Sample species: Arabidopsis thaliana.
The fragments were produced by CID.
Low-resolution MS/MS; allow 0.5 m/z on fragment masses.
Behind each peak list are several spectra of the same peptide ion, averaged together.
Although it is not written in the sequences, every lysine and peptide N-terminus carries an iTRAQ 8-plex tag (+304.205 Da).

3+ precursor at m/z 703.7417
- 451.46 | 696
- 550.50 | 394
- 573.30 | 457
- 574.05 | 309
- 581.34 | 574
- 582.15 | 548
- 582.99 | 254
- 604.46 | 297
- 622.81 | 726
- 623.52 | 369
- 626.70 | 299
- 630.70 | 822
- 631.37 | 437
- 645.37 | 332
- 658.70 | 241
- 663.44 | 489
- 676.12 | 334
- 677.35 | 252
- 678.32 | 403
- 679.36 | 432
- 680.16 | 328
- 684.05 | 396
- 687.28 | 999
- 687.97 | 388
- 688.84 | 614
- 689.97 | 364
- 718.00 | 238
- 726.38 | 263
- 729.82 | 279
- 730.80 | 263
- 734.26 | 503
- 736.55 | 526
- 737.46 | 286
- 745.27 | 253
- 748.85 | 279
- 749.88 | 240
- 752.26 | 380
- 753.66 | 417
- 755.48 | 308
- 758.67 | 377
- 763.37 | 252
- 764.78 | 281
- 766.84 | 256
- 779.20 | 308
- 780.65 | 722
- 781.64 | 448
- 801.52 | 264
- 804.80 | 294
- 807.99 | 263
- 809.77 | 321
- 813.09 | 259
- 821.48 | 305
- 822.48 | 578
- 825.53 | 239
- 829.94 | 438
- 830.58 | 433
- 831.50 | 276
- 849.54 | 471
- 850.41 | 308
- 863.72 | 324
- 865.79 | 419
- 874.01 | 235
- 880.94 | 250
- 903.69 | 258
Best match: FEALGWHVIW(+15.99)VK 0.75 or FEALGW(+15.99)HVIWVK 0.20
These differ only in where the modification sits.
Peaks accounted for for the leading candidate: y1+ at 451.46, y2+ at 550.50, y4+ at 865.79, y9++ at 729.82, b2+ at 581.34, b5+ at 822.48, b7++ at 573.30, b10++ at 780.65, y11++ or b11++ at 829.94